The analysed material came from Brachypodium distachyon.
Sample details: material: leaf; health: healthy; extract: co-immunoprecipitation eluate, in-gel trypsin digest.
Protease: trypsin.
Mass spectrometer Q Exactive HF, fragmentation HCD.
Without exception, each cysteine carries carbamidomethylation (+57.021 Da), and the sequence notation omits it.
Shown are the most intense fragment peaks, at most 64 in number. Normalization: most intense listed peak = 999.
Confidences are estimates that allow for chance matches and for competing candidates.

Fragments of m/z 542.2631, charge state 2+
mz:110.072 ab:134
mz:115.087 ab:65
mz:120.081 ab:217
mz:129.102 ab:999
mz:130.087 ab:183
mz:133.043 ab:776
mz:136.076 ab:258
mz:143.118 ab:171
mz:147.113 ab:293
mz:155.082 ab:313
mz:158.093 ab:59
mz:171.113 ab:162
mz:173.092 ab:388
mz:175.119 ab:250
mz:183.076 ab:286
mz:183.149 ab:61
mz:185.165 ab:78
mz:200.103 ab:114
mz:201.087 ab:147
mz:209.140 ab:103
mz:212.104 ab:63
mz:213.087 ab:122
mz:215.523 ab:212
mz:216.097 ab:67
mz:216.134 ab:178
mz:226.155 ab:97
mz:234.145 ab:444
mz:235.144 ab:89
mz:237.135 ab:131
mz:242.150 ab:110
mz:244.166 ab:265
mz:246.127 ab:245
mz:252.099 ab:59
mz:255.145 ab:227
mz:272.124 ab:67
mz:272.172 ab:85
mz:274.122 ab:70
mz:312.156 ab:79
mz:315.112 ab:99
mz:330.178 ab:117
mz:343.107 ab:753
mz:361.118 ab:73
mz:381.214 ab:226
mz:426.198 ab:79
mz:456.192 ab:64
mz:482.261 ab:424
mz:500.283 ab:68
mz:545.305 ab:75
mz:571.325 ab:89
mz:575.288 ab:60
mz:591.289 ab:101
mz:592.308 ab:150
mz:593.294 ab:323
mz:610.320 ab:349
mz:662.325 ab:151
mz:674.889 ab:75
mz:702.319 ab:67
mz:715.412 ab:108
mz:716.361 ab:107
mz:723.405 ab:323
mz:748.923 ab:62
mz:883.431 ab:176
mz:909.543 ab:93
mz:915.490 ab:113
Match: EACLQTFSK [0.99]
Modifications: only the fixed ones; Elemental formula: C46H74N12O16S; Monoisotopic mass: 1082.5066 Da; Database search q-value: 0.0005; Organism: Brachypodium distachyon
Assignments: 129.10: y1-H2O; 133.04: imm C(cam); 343.11: b3-H2O; 234.15: y2; 482.26: y4; 173.09: a2; 610.32: y5; 723.41: y6; 593.29: y5-NH3; 147.11: y1; 183.08: b2-H2O; 246.13: internal-CL-CO; 381.21: y3; 120.08: imm F; 130.09: y1-NH3; 216.13: y2-H2O; 883.43: y7; 592.31: y5-H2O; 201.09: b2; 242.15: internal-LQ; 361.12: b3; 274.12: internal-CL; 456.19: b4-H2O